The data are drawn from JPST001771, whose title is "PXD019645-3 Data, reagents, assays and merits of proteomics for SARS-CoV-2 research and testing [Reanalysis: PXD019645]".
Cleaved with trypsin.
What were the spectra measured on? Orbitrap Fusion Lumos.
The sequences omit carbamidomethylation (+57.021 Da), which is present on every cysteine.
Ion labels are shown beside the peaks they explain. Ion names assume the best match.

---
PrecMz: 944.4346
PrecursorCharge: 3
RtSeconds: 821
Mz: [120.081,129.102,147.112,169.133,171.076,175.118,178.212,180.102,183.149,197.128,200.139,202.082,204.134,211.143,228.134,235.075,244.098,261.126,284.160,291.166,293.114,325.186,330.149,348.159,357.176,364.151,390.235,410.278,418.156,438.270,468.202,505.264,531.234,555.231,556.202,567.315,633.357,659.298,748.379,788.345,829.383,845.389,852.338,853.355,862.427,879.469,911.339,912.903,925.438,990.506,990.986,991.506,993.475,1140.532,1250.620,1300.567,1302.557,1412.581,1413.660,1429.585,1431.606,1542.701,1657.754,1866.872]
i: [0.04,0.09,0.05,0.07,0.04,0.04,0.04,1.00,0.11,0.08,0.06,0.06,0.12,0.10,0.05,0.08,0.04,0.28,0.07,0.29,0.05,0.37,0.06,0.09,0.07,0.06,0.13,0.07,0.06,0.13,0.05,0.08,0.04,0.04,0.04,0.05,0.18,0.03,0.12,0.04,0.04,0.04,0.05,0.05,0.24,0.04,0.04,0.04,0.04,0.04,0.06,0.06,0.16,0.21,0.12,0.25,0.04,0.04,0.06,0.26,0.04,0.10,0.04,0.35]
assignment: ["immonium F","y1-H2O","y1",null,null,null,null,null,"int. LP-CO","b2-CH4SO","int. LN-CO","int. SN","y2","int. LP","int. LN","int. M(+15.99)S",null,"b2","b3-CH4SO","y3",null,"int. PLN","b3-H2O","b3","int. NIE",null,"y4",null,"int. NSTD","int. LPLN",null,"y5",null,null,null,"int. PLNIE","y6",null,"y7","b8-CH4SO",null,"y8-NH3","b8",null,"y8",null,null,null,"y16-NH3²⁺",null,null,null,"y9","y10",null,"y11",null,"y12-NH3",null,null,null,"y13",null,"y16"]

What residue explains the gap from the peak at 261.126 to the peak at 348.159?
The spacing comes out at 87.033. That corresponds to serine (S), residue mass 87.032.

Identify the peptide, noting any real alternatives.
- LM(+15.99)SSNSTDLPLNIECFMNDKDVSGK 99%

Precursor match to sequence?
The computed m/z is 944.4347; the error is therefore -0.1 ppm.

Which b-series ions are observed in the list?
b2, b3 and b8.

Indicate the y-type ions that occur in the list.
y1, y2, y3, y4, y5, y6, y7, y8, y9, y10, y11, y13 and y16.

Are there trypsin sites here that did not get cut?
Missed cleavage count: 1; located after K20.